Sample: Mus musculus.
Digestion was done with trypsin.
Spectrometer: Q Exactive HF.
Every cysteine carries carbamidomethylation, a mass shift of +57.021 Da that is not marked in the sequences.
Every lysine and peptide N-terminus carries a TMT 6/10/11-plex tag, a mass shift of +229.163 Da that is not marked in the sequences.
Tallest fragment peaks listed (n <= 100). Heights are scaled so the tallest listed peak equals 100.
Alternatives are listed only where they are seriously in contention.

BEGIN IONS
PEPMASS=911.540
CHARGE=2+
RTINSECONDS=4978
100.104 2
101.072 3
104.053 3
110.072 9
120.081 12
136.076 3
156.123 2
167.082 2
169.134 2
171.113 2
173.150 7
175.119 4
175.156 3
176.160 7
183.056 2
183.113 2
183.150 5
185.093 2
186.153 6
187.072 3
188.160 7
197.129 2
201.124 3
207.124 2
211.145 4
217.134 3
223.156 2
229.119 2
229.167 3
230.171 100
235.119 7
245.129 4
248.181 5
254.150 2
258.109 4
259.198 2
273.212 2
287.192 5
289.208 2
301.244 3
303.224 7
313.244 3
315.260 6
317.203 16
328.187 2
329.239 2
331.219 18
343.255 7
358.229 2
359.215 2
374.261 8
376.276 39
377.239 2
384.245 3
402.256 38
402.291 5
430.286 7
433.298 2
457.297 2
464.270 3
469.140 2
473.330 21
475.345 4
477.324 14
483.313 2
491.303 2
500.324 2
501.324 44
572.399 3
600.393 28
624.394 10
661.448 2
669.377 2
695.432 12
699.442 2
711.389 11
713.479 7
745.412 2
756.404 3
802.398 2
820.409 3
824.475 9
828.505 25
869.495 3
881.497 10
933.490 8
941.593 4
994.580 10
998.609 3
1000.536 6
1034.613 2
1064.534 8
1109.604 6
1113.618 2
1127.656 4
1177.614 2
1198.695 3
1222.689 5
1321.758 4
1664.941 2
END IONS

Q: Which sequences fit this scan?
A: TAVVIDLGEAFTK, 0.99

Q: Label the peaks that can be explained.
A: Imm-F 120.081, internal-AV 171.113, internal-GE 187.072, internal-ID-CO 201.124, internal-ID 229.119, cleaved tag 230.171, internal-GEA 258.109, a1 303.224, internal-VID 328.187, b1 331.219, a2 374.261, y1 376.276, b2-H2O 384.245, b2 402.256, a3 473.330, y2 477.324, b3-H2O 483.313, b3 501.324, a4 572.399, b4 600.393, y3 624.394, y4 695.432, b5 713.479, y5 824.475, b6 828.505, y6 881.497, b7 941.593, y7 994.580, b8 998.609, y8 1109.604, b9 1127.656, b10 1198.695, y9 1222.689, y10 1321.758

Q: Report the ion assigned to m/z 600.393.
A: Assignment for m/z 600.393: b4, i.e. the first 4 residues (TAVV), charge 1+.

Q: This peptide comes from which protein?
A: Actin-related protein 10 (Actr10, Q9QZB7), residues 14 to 26.

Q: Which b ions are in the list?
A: b1, b2, b3, b4, b5, b6, b7, b8, b9 and b10.